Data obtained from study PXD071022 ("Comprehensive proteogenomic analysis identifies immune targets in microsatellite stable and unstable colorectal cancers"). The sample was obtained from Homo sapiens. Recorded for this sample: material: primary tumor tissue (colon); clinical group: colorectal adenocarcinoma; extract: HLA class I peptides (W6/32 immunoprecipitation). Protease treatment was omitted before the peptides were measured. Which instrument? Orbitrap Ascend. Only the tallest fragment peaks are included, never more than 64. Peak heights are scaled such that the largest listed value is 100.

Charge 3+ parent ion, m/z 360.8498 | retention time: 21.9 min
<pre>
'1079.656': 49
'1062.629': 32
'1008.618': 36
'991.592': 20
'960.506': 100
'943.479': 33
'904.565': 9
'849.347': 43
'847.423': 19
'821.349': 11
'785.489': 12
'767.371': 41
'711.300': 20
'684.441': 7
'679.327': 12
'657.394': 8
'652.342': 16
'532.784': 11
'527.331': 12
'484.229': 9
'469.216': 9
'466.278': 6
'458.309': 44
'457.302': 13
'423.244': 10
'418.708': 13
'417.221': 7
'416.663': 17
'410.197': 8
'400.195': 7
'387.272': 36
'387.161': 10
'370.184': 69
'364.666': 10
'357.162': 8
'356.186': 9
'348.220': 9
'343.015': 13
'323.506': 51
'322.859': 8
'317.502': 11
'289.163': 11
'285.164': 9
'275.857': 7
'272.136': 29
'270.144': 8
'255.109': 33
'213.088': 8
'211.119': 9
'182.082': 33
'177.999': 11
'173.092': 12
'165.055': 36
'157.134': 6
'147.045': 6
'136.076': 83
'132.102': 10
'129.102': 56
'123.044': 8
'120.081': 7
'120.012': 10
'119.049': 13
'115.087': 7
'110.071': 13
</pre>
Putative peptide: IAEDADRKY
Confidence: 99%
Could also be: none
Mods: none | Chemical formula: C46H73N13O17 | Theoretical neutral mass: 1079.5247 Da | Share of listed intensity explained: 15% | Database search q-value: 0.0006 | Neutral mass: 1079.528 Da | Order not shown by the fragments: A2-E3, A5-D6, R7-K8
What each peak is: 136.08 = immonium Y | 157.13 = a2 | 182.08 = y1 | 466.28 = y3 | 484.23 = y8(2+) | 652.34 = y5 | 767.37 = y6